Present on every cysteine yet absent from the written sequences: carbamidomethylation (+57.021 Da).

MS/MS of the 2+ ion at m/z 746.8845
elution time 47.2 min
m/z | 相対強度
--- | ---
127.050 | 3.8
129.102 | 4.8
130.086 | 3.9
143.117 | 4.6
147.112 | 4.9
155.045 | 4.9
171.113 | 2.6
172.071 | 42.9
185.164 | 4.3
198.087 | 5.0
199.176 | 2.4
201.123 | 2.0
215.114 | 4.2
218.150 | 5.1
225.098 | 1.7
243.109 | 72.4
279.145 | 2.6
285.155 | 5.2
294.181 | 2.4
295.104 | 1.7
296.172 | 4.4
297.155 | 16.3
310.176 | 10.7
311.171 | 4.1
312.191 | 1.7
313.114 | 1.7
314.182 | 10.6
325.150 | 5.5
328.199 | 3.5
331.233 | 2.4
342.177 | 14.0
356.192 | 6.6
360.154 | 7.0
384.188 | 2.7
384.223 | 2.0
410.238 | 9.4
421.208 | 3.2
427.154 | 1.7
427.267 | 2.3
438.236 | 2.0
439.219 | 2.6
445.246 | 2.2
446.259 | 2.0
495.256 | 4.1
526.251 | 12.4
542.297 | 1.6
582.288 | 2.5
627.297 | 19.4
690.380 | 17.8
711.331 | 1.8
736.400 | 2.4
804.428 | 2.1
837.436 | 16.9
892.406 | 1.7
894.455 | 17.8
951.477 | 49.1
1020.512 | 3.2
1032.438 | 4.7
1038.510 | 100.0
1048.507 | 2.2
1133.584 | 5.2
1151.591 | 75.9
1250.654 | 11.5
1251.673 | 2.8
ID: GNAVLSGGPLTSEYK (very strong)
PTMs: none; Formula: C65H105N17O23; Monoisotopic mass: 1491.7569 Da; Matched intensity: 79%; Backbone bonds with an ion: 12 of 14; Protein: carbonic anhydrase (G4VP62); Position in protein: 70-84
Matched peaks: 129.102 [y1-H2O] | 130.086 [y1-NH3] | 143.117 [internal-AV-CO] | 147.112 [y1] | 155.045 [b2-NH3] | 171.113 [internal-AV] | 172.071 [b2] | 201.123 [internal-LS] | 215.114 [a3] | 225.098 [b3-H2O] | 243.109 [b3] | 285.155 [internal-NAV] | 294.181 [internal-PLT-H2O] | 310.176 [y2] | 312.191 [internal-PLT] | 314.182 [a4] | 325.150 [b4-NH3] | 342.177 [b4] | 421.208 [y3-H2O] | 438.236 [b5-NH3] | 439.219 [y3] | 526.251 [y4] | 542.297 [b6] | 582.288 [b7-NH3] | 627.297 [y5] | 837.436 [y7] | 894.455 [y8] | 951.477 [y9] | 1038.510 [y10] | 1133.584 [y11-H2O] | 1151.591 [y11] | 1250.654 [y12]

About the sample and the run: In terms of species, the sample is from Schistosoma mansoni. Sample conditions: material: esophageal fragment of adult worm; time: adult, 45 days after mouse infection. Digested with trypsin. Measurements were performed with Q Exactive HF as the instrument.